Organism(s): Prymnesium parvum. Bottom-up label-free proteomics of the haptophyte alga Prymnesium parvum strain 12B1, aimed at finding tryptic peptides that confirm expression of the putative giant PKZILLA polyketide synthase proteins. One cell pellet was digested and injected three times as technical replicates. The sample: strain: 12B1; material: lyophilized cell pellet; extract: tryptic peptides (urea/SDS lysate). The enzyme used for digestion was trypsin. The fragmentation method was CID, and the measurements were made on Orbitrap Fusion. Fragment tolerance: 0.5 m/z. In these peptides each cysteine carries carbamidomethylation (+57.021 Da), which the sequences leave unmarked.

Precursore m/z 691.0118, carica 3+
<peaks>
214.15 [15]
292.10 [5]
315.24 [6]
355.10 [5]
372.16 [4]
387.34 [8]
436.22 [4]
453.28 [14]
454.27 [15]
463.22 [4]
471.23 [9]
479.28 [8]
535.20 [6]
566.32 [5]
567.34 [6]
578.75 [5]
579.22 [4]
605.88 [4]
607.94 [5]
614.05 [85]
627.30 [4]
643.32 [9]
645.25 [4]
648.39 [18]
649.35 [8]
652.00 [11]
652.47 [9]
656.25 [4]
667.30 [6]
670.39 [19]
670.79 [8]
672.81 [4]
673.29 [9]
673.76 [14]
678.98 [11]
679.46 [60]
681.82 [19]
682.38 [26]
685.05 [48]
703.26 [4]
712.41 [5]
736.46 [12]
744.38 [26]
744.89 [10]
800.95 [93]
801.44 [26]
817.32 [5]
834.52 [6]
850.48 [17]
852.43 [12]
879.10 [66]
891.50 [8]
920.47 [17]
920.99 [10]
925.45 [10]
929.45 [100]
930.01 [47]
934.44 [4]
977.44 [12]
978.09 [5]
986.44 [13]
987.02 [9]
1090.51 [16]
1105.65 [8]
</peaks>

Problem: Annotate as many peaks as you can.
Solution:
535.20	y5
648.39	y6
834.52	y8
578.75	y12^2
643.32	y13^2
744.38	y15^2
800.95	y16^2
850.48	y17^2
879.10	y18^2
929.45	y19^2
986.44	y20^2
214.15	b2
315.24	b3
372.16	b4
471.23	b5
712.41	b15^2
934.44	b19^2
920.47	y19-H2O^2
355.10	b4-NH3
453.28	b5-H2O
454.27	b5-NH3
566.32	b6-H2O
667.30	b7-H2O
925.45	b19-H2O^2
685.05	parent-H2O^3
649.35	y6 M+1

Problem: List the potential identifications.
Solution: VNTGVLTTEGAGHSVISEDGK
Match probability: 0.99